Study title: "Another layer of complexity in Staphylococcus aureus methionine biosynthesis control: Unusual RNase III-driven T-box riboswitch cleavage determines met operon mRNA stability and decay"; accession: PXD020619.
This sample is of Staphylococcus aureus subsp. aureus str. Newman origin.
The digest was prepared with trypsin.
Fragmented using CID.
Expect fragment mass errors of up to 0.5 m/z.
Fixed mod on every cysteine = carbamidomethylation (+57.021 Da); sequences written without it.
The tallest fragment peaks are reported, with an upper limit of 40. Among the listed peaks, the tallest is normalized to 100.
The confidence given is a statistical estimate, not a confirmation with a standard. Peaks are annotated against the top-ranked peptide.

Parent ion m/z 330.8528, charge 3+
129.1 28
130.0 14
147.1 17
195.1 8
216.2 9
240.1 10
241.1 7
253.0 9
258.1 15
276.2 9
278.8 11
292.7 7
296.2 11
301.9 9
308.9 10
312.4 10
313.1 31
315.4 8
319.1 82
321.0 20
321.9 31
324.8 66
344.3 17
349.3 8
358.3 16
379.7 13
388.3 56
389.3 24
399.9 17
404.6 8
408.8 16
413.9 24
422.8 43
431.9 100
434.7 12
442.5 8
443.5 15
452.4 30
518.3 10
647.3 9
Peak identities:
mz,ion
147.1,y1+
276.2,y2+
195.1,y3++
518.3,y4+
647.3,y5+
388.3,y6++
452.4,y7++
216.2,b2+
344.3,b3+
358.3,b6++
422.8,b7++
129.1,y1-H2O+
258.1,y2-H2O+
315.4,y5-H2O++
292.7,b5-H2O++
349.3,b6-H2O++
413.9,b7-H2O++
Candidates: {"SKKEELEK": "99%"}
Mods: none
Formula: C42H75N11O16
Precursor mass error: -2.8 ppm
Matched intensity: 37%
Bond coverage: 7 of 7